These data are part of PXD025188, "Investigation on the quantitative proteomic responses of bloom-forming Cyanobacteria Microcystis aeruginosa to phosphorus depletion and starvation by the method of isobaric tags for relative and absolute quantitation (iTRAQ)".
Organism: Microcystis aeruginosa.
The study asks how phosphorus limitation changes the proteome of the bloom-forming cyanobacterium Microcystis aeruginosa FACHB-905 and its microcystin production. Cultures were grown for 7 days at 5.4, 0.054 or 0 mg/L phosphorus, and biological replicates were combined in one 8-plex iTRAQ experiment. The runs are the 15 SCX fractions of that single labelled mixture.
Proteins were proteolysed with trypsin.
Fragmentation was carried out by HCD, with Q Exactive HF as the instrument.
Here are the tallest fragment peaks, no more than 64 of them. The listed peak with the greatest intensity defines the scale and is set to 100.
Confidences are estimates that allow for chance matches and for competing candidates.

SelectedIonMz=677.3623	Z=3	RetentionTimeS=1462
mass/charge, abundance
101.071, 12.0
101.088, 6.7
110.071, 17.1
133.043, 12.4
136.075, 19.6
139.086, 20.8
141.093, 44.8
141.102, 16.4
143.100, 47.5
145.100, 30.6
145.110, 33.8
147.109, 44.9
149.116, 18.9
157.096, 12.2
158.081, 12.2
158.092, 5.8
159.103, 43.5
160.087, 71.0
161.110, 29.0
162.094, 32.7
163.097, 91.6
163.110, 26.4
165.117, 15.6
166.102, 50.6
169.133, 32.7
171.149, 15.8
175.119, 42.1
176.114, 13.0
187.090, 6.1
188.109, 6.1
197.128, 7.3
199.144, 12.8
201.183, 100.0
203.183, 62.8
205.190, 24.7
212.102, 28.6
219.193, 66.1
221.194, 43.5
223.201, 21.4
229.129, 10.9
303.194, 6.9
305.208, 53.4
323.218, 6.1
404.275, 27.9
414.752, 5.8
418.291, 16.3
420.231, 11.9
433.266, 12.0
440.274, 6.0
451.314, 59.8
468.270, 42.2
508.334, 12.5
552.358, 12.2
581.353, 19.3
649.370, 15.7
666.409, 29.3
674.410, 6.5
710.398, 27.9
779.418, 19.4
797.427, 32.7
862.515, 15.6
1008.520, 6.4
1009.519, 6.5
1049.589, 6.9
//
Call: (+304.21)-YLESPNC(+57.02)PVNTK(+304.21)
Posterior probability: 0.99
Elemental formula: C75[13C]14H144N22[15N]2O27S
Explained intensity: 23%
Cleavages seen: 9 of 11
Source protein: Carbamoyl phosphate synthase large chain (pyrA, B0JWX7)
Protein positions: 656-667
Species: Microcystis aeruginosa
Peak labels:
* 133.043 = immonium C(cam)
* 136.075 = immonium Y
* 305.208 = intact tag
* 440.274 = a1
* 451.314 = y1
* 468.270 = b1
* 552.358 = y2
* 581.353 = b2
* 649.370 = y3-NH3
* 666.409 = y3
* 710.398 = b3
* 779.418 = b4-H2O
* 797.427 = b4
* 862.515 = y5
* 1008.520 = b6
* 1009.519 = b6 M+1